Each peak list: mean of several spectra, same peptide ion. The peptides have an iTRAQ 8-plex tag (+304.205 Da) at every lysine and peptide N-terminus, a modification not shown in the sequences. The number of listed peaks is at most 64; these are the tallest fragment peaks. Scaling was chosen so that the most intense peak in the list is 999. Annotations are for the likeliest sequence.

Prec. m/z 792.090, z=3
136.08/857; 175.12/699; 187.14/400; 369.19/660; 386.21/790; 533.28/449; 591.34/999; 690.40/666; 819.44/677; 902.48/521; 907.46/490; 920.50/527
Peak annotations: 175.12 -> y1, 386.21 -> y3, 533.28 -> y4, 907.46 -> y8, 591.34 -> b3, 690.40 -> b4, 819.44 -> b5, 920.50 -> b6, 369.19 -> y3-NH3, 902.48 -> b6-H2O, 136.08 -> imm Y
Suggested sequence: TQGVETLGTIYSSSLFPNR (0.90)
Modified residues: only the fixed ones
From protein: Protoporphyrinogen oxidase 1, chloroplastic (PPOX1, P55826)
Order not shown by the fragments: T1-G3, L7-Y11, S12-L15, P17-N18

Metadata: Taxonomy: Arabidopsis thaliana. The data were collected using HCD fragmentation.